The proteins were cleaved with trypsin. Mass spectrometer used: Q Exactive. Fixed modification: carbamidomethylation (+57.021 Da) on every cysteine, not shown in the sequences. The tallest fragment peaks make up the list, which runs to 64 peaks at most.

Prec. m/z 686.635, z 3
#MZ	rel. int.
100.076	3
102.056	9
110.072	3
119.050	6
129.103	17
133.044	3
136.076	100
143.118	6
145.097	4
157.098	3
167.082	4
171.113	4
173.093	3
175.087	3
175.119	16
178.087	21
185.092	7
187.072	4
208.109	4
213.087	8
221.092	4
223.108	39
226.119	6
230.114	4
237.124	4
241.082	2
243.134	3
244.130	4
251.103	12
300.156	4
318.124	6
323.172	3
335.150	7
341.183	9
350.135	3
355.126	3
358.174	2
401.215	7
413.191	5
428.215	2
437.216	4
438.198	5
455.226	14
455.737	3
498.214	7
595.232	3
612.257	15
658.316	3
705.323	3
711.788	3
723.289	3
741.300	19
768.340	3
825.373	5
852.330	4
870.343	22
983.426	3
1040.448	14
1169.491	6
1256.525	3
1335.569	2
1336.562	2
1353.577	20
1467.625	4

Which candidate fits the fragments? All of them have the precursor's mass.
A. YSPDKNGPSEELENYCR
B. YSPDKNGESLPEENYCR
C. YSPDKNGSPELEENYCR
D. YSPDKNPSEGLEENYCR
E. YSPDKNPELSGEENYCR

Answer: D (YSPDKNPSEGLEENYCR). Tally of matched b and y ions: 10 for A, 10 for B, 11 for C, 14 for D and 11 for E.

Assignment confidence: 99%
Ions assigned: 175.119 y1, 335.150 y2, 498.214 y3, 612.257 y4, 741.300 y5, 870.343 y6, 983.426 y7, 1040.448 y8, 1169.491 y9, 1256.525 y10, 1353.577 y11, 1467.625 y12, 251.103 b2, 705.323 b6, 318.124 y2-NH3, 595.232 y4-NH3, 723.289 y5-H2O, 852.330 y6-H2O, 1335.569 y11-H2O, 1336.562 y11-NH3, 223.108 a2, 143.118 int(GL-CO), 157.098 int(SP-CO), 167.082 int(SP-H2O), 171.113 int(GL), 185.092 int(SP), 187.072 int(EG), 213.087 int(PD), 243.134 int(LE), 244.130 int(DK), 300.156 int(EGL), 341.183 int(PDK), 358.174 int(DKN), 428.215 int(SPDK), 455.226 int(PDKN), 102.056 E immonium, 133.044 C(cam) immonium, 136.076 Y immonium